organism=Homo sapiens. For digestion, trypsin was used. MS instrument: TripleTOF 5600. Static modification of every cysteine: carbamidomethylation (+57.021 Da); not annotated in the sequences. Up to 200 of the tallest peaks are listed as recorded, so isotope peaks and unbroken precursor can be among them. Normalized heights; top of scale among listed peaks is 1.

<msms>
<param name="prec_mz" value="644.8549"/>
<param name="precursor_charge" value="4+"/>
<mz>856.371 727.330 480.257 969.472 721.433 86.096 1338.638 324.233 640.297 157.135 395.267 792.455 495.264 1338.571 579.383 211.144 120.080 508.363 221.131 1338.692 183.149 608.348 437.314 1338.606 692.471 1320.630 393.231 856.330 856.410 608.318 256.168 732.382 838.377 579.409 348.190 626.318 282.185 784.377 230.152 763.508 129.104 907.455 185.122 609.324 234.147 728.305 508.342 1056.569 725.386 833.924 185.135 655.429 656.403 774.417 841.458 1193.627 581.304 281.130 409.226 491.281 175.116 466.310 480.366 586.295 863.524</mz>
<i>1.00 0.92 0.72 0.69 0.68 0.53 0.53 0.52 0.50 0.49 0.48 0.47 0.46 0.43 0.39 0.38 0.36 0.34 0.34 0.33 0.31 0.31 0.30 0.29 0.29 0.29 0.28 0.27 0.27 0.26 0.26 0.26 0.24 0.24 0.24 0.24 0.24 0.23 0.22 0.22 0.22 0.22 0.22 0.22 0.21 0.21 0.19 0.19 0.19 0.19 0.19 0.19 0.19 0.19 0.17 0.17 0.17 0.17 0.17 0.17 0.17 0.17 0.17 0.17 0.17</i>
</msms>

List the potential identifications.
- ALAPLLLAFVTKPNSALESCSFAR 0.99

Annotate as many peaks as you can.
- y1, 175.116
- y3, 393.231
- y4, 480.257
- y5, 640.297
- y6, 727.330
- y7, 856.371
- y12, 1338.606
- y14^2, 784.377
- y15^2, 833.924
- y16^2, 907.455
- y21^3, 774.417
- b3, 256.168
- b5, 466.310
- b6, 579.383
- b7, 692.471
- b8, 763.508
- y12-18, 1320.630
- a2, 157.135
- int. LAP, 282.185
- int. LAPL, 395.267
- int. PLLL, 437.314
- L/I immonium, 86.096
- F immonium, 120.080

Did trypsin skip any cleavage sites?
None present.

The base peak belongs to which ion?
mz=856.371; ion=y7; description=the last 7 residues (ESCSFAR), charge 1+

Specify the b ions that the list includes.
b3, b5, b6, b7 and b8.